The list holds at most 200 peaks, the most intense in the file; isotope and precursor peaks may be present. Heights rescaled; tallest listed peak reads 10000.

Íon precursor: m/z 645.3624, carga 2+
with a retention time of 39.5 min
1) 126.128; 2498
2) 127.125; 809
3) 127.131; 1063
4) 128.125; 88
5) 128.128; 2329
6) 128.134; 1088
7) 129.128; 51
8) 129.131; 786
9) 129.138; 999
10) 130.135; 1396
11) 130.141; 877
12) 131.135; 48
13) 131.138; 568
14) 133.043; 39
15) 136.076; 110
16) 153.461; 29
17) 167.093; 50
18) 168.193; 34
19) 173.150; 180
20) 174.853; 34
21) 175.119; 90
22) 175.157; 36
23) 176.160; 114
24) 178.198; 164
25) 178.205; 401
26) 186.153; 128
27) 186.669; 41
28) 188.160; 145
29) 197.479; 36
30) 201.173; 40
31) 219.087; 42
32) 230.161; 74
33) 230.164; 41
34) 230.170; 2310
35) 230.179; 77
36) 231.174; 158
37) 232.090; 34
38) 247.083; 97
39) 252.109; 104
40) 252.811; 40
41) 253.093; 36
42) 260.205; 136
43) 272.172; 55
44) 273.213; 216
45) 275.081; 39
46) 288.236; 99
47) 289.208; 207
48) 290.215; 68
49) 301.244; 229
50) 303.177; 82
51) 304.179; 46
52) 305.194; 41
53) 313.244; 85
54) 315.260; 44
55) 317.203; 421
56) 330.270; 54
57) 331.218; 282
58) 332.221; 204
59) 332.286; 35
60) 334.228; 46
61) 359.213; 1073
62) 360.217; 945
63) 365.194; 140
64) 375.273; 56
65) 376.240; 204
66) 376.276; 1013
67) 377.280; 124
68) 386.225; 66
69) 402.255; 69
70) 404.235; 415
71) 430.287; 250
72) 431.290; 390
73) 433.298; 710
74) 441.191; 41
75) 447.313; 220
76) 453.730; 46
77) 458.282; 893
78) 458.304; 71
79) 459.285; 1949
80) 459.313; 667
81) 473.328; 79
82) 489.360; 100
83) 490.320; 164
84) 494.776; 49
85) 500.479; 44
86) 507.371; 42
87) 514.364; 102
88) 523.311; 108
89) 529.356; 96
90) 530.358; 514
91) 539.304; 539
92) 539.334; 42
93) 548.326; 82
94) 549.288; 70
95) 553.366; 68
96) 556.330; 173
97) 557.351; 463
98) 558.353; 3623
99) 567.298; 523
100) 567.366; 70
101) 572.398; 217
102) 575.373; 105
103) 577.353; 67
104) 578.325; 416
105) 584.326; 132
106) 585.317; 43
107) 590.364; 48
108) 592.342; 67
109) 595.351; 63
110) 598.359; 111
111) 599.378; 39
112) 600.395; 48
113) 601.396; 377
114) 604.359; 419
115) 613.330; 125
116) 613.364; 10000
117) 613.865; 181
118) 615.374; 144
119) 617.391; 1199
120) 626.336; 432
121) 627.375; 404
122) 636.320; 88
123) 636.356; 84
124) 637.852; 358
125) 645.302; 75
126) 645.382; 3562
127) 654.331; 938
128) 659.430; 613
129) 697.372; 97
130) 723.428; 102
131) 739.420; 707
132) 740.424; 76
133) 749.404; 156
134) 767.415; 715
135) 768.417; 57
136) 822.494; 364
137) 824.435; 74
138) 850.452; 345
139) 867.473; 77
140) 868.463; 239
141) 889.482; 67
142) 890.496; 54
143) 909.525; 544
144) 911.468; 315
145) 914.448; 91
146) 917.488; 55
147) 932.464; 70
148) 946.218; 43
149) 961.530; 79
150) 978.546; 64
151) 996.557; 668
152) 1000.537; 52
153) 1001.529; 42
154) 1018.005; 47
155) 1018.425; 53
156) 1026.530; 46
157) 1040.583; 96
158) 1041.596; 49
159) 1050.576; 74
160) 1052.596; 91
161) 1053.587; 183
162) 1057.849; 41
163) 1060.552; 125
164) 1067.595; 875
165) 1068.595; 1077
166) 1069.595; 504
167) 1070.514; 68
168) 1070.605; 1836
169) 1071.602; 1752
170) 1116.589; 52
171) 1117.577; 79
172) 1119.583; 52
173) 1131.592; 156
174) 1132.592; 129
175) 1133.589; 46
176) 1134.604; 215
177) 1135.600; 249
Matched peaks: 376.276 -> y1 | 523.311 -> y2 | 723.428 -> y4 | 317.203 -> b1 | 404.235 -> b2 | 567.298 -> b3 | 654.331 -> b4 | 767.415 -> b5 | 914.448 -> b6 | 459.313 -> y2-CH4SO | 572.398 -> y3-CH4SO | 659.430 -> y4-CH4SO | 822.494 -> y5-CH4SO | 909.525 -> y6-CH4SO | 386.225 -> b2-H2O | 549.288 -> b3-H2O | 636.320 -> b4-H2O | 749.404 -> b5-H2O | 850.452 -> b6-CH4SO | 289.208 -> a1 | 376.240 -> a2 | 539.304 -> a3 | 626.336 -> a4 | 739.420 -> a5 | 613.364 -> prec-CH4SO++ | 636.356 -> prec-H2O++ | 136.076 -> Imm-Y | 230.170 -> tag ion | 126.128 -> reporter ion | 127.125 -> reporter ion | 127.131 -> reporter ion | 128.125 -> reporter ion | 128.128 -> reporter ion | 128.134 -> reporter ion | 129.128 -> reporter ion | 129.131 -> reporter ion | 129.138 -> reporter ion | 130.135 -> reporter ion | 130.141 -> reporter ion | 131.135 -> reporter ion | 131.138 -> reporter ion | 231.174 -> tag ion 13C | 377.280 -> y1 13C | 613.865 -> prec-CH4SO++ 13C | 740.424 -> a5 13C | 768.417 -> b5 13C
Match: [TMT6plex]-SSYSLM[Oxidation]K[TMT6plex], probable
Calculated mass: 1288.7103 Da; Bond coverage: 6 of 6; Source protein: Macrophage mannose receptor 1 (Mrc1, Q61830); Residues: 1104-1110

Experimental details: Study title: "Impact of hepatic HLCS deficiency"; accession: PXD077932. Species sampled: Mus musculus. Conditions of this sample: run type: fraction series; material: liver; genotype: Hlcs floxed; time: 24 h fasted; tmt mix: eGFP-injected control and iCre-injected Hlcs liver knockout; fraction: 6. Digest: trypsin. Data were collected with HCD fragmentation on Orbitrap Fusion Lumos.